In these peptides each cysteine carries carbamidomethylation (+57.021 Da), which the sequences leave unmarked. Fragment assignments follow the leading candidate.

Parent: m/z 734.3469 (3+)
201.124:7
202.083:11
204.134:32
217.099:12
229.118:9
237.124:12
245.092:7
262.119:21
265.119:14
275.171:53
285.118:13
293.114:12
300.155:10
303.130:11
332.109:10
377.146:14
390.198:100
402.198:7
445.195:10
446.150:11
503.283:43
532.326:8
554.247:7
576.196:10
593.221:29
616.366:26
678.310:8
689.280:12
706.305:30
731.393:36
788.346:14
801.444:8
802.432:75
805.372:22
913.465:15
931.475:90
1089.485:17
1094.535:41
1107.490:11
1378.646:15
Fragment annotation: y2 204.134, y3 275.171, y4 390.198, y5 503.283, y6 616.366, y7 731.393, y8 802.432, y9 931.475, y10 1094.535, b2 262.119, b3 377.146, b5 593.221, b6 706.305, b7 805.372, b10 1107.490, y9-H2O 913.465, y13-H2O 1378.646, b2-NH3 245.092, b5-NH3 576.196, b6-NH3 689.280, b7-NH3 788.346, b10-H2O 1089.485, a6 678.310, internal DI-CO 201.124, internal SN 202.083, internal DI 229.118, internal TY-CO 237.124, internal TY 265.119, internal SNT-H2O 285.118, internal YE 293.114, internal ADL 300.155, internal SNT 303.130, internal DTD 332.109, internal VSNT 402.198, internal DTDI 445.195, internal NDTD 446.150
Ranking:
* FNDTDIVSNTYEADLIN[Deamidated]AGK, probability 0.98
Elemental formula: C95H145N23O37 | Precursor error: +0.8 ppm | Bond coverage: 14 of 19 | Protein: PKD domain containing protein (Fjoh_1123, A5FKW5) | Location: 897-916 | Protein's organism: Flavobacterium johnsoniae | Order not fixed by the main ion series: F1-N2, T4-D5, S8-T10, G19-K20

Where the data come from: Derived from Flavobacterium johnsoniae. Sample details: strain: CJ1827 (streptomycin-resistant derivative of ATCC 17061); material: cell lysate; medium: Casitone Yeast Extract (CYE); extract: anti-GFP co-immunoprecipitation after DSSO cross-linking. The proteins underwent trypsin digestion. The spectra were recorded on Q Exactive Plus. The peak lists were processed by MaxQuant, which moves fragments of known charge to their 1+ m/z.